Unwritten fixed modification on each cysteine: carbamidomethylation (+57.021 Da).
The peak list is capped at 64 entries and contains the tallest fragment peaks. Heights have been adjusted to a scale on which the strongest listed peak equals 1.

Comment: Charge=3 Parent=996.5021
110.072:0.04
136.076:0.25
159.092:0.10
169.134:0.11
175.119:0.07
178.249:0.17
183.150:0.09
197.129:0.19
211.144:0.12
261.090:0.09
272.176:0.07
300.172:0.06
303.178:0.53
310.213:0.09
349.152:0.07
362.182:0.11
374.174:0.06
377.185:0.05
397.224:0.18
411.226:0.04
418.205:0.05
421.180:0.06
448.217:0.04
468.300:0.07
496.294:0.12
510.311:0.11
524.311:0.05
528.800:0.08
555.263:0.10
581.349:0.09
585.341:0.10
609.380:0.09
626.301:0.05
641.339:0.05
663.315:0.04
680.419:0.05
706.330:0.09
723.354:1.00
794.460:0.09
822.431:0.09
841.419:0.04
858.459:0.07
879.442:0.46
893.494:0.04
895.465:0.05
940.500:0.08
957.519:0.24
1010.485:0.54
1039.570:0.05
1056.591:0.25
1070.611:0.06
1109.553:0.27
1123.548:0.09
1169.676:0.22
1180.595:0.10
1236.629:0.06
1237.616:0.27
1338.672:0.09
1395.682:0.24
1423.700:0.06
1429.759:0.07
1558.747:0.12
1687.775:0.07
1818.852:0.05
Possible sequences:
- VPIWIANYVLMEYGTGAVMGVPAHDQR [firm, 98%]
Elemental formula: C136H207N35O37S2; Theoretical neutral mass: 2986.4834 Da; Precursor error: +0.4 ppm; Intensity explained: 85%; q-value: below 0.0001; Observed mass: 2986.484 Da
Annotation: [(175.119, "y1 +R"), (303.178, "y2 +Q"), (418.205, "y3 +D"), (555.263, "y4 +H"), (626.301, "y5 +A"), (723.354, "y6 +P"), (362.182, "y6^2"), (822.431, "y7 +V"), (879.442, "y8 +G"), (1010.485, "y9 +M"), (1109.553, "y10 +V"), (1180.595, "y11 +A"), (1237.616, "y12 +G"), (1338.672, "y13 +T"), (1395.682, "y14 +G"), (1558.747, "y15 +Y"), (1687.775, "y16 +E"), (1818.852, "y17 +M"), (197.129, "b2 +VP"), (310.213, "b3 +I"), (496.294, "b4 +W"), (609.380, "b5 +I"), (680.419, "b6 +A"), (794.460, "b7 +N"), (957.519, "b8 +Y"), (1056.591, "b9 +V"), (1169.676, "b10 +L"), (1429.759, "b12 +ME"), (706.330, "y6-NH3"), (940.500, "b8-NH3"), (1039.570, "b9-NH3"), (169.134, "a2"), (468.300, "a4"), (261.090, "int ME"), (272.176, "int IW-CO"), (300.172, "int IW"), (349.152, "int ANY"), (374.174, "int LME"), (377.185, "int NYV"), (397.224, "int PIW"), (448.217, "int ANYV"), (510.311, "int PIWI"), (581.349, "int PIWIA"), (110.072, "immonium H"), (136.076, "immonium Y"), (159.092, "immonium W")]
Looks chimeric with: IPVVDIIEIGAGGGSIAWIDDAGSLHVGPR, charge 3, m/z 995.54; its peaks: b2 211.144, b5 524.311, y9 893.494, y11 1123.548, y12 1236.629

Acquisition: Species of origin: Moorella thermoacetica ATCC 39073. Sample conditions: strain: ATCC 39073. Peptides were produced with trypsin as the protease. The peptide ions were fragmented by HCD; the mass spectrometer was Orbitrap Fusion Lumos.